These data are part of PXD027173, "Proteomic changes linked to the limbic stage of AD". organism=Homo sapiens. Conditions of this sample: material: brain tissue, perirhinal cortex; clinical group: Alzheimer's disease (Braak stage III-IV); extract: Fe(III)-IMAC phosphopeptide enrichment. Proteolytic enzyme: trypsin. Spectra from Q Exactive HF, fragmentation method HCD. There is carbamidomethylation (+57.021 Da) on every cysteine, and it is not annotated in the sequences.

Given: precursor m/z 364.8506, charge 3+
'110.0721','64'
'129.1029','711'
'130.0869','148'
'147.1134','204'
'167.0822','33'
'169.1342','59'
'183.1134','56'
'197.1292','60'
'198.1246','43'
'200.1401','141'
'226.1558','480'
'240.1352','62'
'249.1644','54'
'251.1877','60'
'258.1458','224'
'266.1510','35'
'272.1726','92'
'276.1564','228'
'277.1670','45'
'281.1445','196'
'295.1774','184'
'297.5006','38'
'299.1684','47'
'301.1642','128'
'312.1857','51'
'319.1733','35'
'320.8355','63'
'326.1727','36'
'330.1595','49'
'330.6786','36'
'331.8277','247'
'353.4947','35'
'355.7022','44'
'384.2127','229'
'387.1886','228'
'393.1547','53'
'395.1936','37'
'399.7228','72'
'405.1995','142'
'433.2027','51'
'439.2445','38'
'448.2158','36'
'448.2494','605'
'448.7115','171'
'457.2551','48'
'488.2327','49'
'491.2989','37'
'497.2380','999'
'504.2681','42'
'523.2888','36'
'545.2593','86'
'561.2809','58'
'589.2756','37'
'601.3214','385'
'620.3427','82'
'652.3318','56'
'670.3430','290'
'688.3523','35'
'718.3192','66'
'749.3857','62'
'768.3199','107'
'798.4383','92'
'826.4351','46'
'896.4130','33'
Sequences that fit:
1) VPKS(+79.97)PVEEK | very strong, 99%
Modified residues: phosphorylation on S4 | Elemental formula: C45H78N11O18P | Calculated monoisotopic mass: 1091.5264 Da | Bonds covered: 8 of 8 | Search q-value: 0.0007 | Taxon: Homo sapiens | Precursor neutral mass: 1091.530 Da | Cleavage: one end was not made by the enzyme | Order taken from the database: none
Assignments:
129.1029 → y1-H2O
130.0869 → y1-NH3
147.1134 → y1
169.1342 → a2
197.1292 → b2
226.1558 → internal PK
258.1458 → y2-H2O
276.1564 → y2
301.1642 → y5++
326.1727 → internal PVE
331.8277 → y8+++
387.1886 → y3-H2O
393.1547 → internal PKS(+79.97)
399.7228 → y7-H3PO4++
405.1995 → y3
448.2494 → y8-H3PO4++
448.7115 → y7++
488.2327 → y8-H2O++
491.2989 → b5-H3PO4
497.2380 → y8++
504.2681 → y4
561.2809 → a5
589.2756 → b5
601.3214 → y5
688.3523 → b6
718.3192 → internal PKS(+79.97)PVE
768.3199 → y6
798.4383 → y7-H3PO4
896.4130 → y7